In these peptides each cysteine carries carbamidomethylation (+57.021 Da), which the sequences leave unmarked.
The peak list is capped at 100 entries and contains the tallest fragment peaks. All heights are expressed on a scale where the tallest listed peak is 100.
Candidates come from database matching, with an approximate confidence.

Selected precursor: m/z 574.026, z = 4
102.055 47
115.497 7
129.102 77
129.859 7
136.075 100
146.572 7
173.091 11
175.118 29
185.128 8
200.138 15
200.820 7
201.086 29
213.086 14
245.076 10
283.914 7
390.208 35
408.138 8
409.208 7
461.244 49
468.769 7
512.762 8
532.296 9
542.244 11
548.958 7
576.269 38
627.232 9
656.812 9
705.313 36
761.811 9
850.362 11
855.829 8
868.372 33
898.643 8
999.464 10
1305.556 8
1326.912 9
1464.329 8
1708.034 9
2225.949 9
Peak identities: y1 +R (175.12), y3 +SQ (390.21), y4 +A (461.24), y5 +D (576.27), y6 +E (705.31), y7 +Y (868.37), b2 +AK (200.14), b9 (999.46), b12²⁺ +IAE (656.81), y7-H2O (850.36), internal-AE-CO (173.09), internal-IA (185.13), internal-AE (201.09), internal-PD (213.09), internal-DE (245.08), internal-YED (408.14), internal-PDTLD (542.24), immonium E (102.06), immonium Y (136.08)
Sequence: AKPDTLDEEIAEIYEDASQR
Est. probability: 0.90
Modifications: none
Elemental formula: C97H153N25O39
Calculated mass: 2292.0758 Da
Intensity explained: 69%
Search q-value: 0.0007
From protein: BMA-ILE-1 (bma-ile-1, A0A0I9N661)
Residues: 297-316

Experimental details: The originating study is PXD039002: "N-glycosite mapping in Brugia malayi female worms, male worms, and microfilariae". The sample analysed here came from Brugia malayi. Sample conditions: material: whole worms; time: adult female; treatment: PNGase F deglycosylation in 18O water; extract: total tryptic peptides (no enrichment). enzyme=trypsin. Peptides were fragmented with HCD and the spectra were recorded on Q Exactive.